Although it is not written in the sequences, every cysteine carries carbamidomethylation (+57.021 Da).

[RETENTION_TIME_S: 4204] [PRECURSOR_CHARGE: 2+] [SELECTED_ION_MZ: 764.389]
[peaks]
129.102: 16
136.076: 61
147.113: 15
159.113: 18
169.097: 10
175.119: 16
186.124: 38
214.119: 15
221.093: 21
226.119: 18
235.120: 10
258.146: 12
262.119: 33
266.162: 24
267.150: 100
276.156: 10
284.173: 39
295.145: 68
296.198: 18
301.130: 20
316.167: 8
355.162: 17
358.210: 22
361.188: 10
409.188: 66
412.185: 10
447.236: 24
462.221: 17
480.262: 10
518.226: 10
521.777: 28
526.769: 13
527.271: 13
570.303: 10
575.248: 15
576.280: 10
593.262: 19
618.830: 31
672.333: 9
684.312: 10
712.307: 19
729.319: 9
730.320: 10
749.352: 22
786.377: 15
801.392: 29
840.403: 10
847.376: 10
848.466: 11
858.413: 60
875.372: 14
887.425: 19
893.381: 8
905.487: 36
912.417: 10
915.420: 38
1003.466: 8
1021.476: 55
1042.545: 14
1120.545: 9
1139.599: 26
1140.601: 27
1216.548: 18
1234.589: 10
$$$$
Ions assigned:
y1 +R	175.12
y8	848.47
y9 +G	905.49
y10 +H	1042.55
y10^2	521.78
y11 +P	1139.60
y11^2	570.30
y12^2 +P	618.83
b2 +YG	221.09
Imm-Y	136.08
y11 isotope	1140.60
First choice: YGAPPHGGLAFGIDR (secure, 99%)
Modifications: none
Chemical formula: C70H102N20O19
Intensity explained: 20%
Bonds covered: 7 of 14
Protein match: Aspartate--tRNA ligase (aspS, Q8RGJ4)
Residues: 528-542
Protein's organism: Fusobacterium nucleatum
Residues whose order the peaks leave open: Y1-G2, G8-D14
Further peaks fit a co-eluting peptide: FFNVYGPQEYHK [z=2] - y1 147.11, y2 284.17, b2 295.15, b3 409.19, y3 447.24, y4 576.28, y6 801.39, y7 858.41, y8 1021.48, y9 1120.55, y10 1234.59

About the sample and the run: Taxon: Fusobacterium nucleatum subsp. nucleatum ATCC 23726. The digesting enzyme was trypsin. Peptides were fragmented with HCD and the spectra were recorded on Orbitrap Fusion.